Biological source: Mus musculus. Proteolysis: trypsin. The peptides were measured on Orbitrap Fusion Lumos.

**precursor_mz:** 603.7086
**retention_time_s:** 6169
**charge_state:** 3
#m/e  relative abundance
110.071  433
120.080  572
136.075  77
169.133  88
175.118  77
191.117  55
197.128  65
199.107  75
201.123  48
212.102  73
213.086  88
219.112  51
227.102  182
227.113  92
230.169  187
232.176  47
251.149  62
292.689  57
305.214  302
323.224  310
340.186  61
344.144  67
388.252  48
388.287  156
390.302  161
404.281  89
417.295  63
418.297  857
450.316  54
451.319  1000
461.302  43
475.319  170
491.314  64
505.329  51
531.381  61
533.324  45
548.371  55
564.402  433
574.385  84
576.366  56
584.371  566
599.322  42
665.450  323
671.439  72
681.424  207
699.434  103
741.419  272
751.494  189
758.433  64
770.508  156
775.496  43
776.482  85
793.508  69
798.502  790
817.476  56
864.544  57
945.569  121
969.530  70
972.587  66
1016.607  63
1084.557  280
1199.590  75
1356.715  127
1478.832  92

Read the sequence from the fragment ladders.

The precursor, m/z 603.7086 with charge state 3+, has neutral mass 1808.104 Da.

With water plus a proton (19.018) as the starting point, the y ladder from the C-terminus reads:
y1 451.319: +432.301 = K(+304.21)
y2 564.402: +113.083 = L/I
y3 665.450: +101.048 = T
y4 793.508: +128.058 = Q
y5 864.544: +71.036 = A
From the last y ion to the intact peptide (MH+): 944.57 = a gap that this step does not resolve

b ladder, starting at 1.007 for a proton, read from the N-terminus:
b1 418.297: +417.290 = L/I with the terminal +304.21
b? 699.434: +281.137 = a gap that this step does not resolve
b? 798.502: +99.068 = V
b? 945.569: +147.067 = F
b? 1016.607: +71.038 = A

Putting the steps together: (tmtpro)-L[281.137]VFAQTLK(tmtpro). This is not a full sequence. Leu and Ile weigh the same, so both are written L.

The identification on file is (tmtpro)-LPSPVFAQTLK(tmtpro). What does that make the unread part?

The gap of 281.137 is PSP, calculated 281.138.
Its calculated mass is 1808.106 Da, and the precursor gives 1808.104.

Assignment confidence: 99%
What each peak is: [(451.319, "y1"), (564.402, "y2"), (665.450, "y3"), (793.508, "y4"), (864.544, "y5"), (418.297, "b1"), (699.434, "b4"), (798.502, "b5"), (945.569, "b6"), (1016.607, "b7"), (775.496, "y4-H2O"), (776.482, "y4-NH3"), (388.252, "y4-H2O(2+)"), (584.371, "b3-H2O"), (681.424, "b4-H2O"), (390.302, "a1"), (574.385, "a3"), (671.439, "a4"), (770.508, "a5"), (169.133, "internal PV-CO"), (191.117, "internal FA-CO"), (197.128, "internal PV"), (219.112, "internal FA"), (120.080, "imm. F"), (305.214, "cleaved tag")]